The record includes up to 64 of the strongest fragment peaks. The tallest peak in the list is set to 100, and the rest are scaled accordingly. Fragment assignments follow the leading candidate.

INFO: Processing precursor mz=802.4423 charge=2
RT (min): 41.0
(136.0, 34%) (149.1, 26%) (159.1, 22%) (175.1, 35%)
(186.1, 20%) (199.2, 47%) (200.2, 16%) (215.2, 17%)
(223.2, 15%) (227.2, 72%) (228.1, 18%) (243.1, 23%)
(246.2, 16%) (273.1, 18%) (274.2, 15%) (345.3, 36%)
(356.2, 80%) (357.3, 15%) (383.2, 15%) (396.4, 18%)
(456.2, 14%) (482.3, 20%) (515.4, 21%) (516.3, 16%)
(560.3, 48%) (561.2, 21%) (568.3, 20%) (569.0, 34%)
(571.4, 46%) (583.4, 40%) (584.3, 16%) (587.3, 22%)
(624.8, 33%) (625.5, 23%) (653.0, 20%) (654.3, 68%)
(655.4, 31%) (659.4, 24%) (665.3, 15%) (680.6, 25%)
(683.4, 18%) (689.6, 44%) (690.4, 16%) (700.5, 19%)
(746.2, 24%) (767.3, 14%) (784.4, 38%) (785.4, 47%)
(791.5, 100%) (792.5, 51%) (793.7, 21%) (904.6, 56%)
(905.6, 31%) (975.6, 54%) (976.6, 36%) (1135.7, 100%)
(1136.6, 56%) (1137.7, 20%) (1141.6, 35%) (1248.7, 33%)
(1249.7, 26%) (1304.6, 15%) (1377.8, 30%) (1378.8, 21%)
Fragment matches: 175.1 -> y1; 274.2 -> y2; 345.3 -> y3; 482.3 -> y4; 583.4 -> y5; 654.3 -> y6; 791.5 -> y7; 396.4 -> y7++; 904.6 -> y8; 975.6 -> y9; 1135.7 -> y10; 568.3 -> y10++; 1248.7 -> y11; 624.8 -> y11++; 1377.8 -> y12; 689.6 -> y12++; 746.2 -> y13++; 227.2 -> b2; 356.2 -> b3; 700.5 -> b6; 683.4 -> b6-NH3; 199.2 -> a2; 357.3 -> b3 M+1; 584.3 -> y5 M+1; 655.4 -> y6 M+1; 792.5 -> y7 M+1; 905.6 -> y8 M+1; 976.6 -> y9 M+1; 1136.6 -> y10 M+1; 1249.7 -> y11 M+1; 1378.8 -> y12 M+1
Possible identities:
- LLEIC(+57.02)ALHATHAVR: very strong, 99%
Modifications: carbamidomethylation on C5 | Precursor error: +2.3 ppm | Matched intensity: 62% | Bonds covered: 13 of 13 | Order not shown by the fragments: none

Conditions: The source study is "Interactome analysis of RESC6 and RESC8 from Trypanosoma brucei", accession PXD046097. The sample analysed here came from Trypanosoma brucei. Recorded for this sample: strain: procyclic form 29-13; material: mitochondrial extract; extract: streptavidin pulldown of biotinylated proteins; genotype: RESC8-TurboID, RESC14 RNAi. The digest was prepared with trypsin. Setup: Orbitrap Fusion Lumos, HCD. MS2 resolution: low (0.5 m/z tolerance).